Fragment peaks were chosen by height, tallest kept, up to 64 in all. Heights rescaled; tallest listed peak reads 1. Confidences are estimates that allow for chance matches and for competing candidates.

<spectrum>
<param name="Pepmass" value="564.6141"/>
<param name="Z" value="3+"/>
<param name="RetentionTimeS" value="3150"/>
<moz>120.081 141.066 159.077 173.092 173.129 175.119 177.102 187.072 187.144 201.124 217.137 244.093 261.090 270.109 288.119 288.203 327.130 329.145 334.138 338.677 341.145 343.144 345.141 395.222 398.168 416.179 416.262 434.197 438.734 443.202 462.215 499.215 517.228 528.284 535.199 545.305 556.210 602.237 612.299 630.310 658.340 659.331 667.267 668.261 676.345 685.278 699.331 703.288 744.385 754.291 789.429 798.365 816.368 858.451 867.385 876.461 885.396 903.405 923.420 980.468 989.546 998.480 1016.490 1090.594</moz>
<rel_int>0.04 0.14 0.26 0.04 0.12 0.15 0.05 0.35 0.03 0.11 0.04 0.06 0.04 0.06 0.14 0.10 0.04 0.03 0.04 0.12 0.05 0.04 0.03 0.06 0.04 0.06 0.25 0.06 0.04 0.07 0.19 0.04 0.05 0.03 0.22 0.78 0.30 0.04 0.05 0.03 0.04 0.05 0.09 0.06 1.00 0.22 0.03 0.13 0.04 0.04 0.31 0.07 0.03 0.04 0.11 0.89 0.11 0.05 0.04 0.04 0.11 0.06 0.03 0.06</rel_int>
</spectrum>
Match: GETADQTLSLMEQLR
Confidence: very strong
Modified residues: none; Monoisotopic mass: 1690.8196 Da; Mass error: +0.5 ppm; Protein's organism: Homo sapiens
Fragment matches:
159.077  a2
173.092  TA internal
173.129  LS-28 internal
175.119  y1
187.072  b2
201.124  LS internal
244.093  DQ internal
261.090  ME internal
270.109  b3-18
288.119  b3
288.203  y2
327.130  DQT-18 internal
338.677  y5(2+)
341.145  b4-18
345.141  DQT internal
395.222  y6(2+)
416.179  TADQ internal
416.262  y3
438.734  y7(2+)
545.305  y4
602.237  b6
658.340  y5-18
676.345  y5
685.278  b7-18
703.288  b7
744.385  y13-18(2+)
789.429  y6
798.365  b8-18
816.368  b8
858.451  y7-18
876.461  y7
885.396  b9-18
903.405  b9
989.546  y8
998.480  b10-18
1016.490  b10
1090.594  y9

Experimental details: The sample was prepared from Homo sapiens. MS2 fragmentation method: HCD.